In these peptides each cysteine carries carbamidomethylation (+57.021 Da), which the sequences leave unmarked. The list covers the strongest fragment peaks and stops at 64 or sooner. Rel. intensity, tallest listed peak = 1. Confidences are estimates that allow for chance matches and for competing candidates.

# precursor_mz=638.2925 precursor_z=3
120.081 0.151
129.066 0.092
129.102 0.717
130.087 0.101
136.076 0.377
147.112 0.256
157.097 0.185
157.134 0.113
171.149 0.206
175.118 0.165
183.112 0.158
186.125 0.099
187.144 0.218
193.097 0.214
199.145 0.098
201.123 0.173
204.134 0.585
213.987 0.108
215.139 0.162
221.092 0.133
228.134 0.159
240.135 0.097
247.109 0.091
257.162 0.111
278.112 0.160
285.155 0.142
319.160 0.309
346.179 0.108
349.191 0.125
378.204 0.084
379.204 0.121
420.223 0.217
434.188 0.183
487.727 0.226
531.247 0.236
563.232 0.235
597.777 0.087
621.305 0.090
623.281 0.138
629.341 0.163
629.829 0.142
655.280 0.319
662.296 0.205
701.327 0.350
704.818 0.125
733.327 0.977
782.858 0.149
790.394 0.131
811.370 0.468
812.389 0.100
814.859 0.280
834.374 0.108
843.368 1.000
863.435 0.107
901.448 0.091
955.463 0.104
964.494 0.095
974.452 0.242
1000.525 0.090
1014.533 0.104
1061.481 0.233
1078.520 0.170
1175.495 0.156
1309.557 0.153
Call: AGVGYGVDEM[Oxidation]QKVEDDGK (high, 99%)
Molecular formula: C79H125N21O32S
Error: +1.9 ppm
Bonds covered: 14 of 17
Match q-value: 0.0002
Precursor neutral mass: 1911.856 Da
Assigned peaks:
120.081 0.151 <unknown>
129.066 0.092 <b_2>
129.102 0.717 <y_1-H2O>
130.087 0.101 <y_1-NH3>
136.076 0.377 <imm(Y)>
147.112 0.256 <y_1>
157.097 0.185 <int. GV>
157.134 0.113 <unknown>
171.149 0.206 <unknown>
175.118 0.165 <unknown>
183.112 0.158 <unknown>
186.125 0.099 <y_2-H2O>
187.144 0.218 <unknown>
193.097 0.214 <int. GY-CO>
199.145 0.098 <unknown>
201.123 0.173 <unknown>
204.134 0.585 <y_2>
213.987 0.108 <unknown>
215.139 0.162 <unknown>
221.092 0.133 <int. GY>
228.134 0.159 <b_3>
240.135 0.097 <unknown>
247.109 0.091 <unknown>
257.162 0.111 <a_4>
278.112 0.160 <int. GYG>
285.155 0.142 <b_4>
319.160 0.309 <y_3>
346.179 0.108 <unknown>
349.191 0.125 <unknown>
378.204 0.084 <unknown>
379.204 0.121 <unknown>
420.223 0.217 <unknown>
434.188 0.183 <y_4>
487.727 0.226 <unknown>
531.247 0.236 <unknown>
563.232 0.235 <y_5>
597.777 0.087 <y_10++>
621.305 0.090 <unknown>
623.281 0.138 <y_11-CH4SO++>
629.341 0.163 <unknown>
629.829 0.142 <unknown>
655.280 0.319 <y_11++>
662.296 0.205 <y_6>
701.327 0.350 <b_8-H2O>
704.818 0.125 <y_12++>
733.327 0.977 <y_13++>
782.858 0.149 <y_14-CH4SO++>
790.394 0.131 <y_7>
811.370 0.468 <y_15-CH4SO++>
812.389 0.100 <unknown>
814.859 0.280 <y_14++>
834.374 0.108 <y_15-H2O++>
843.368 1.000 <y_15++>
863.435 0.107 <unknown>
901.448 0.091 <unknown>
955.463 0.104 <unknown>
964.494 0.095 <unknown>
974.452 0.242 <unknown>
1000.525 0.090 <unknown>
1014.533 0.104 <unknown>
1061.481 0.233 <unknown>
1078.520 0.170 <unknown>
1175.495 0.156 <unknown>
1309.557 0.153 <y_11>

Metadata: The peptides come from proteins digested with trypsin. Tandem mass spectra were obtained by HCD.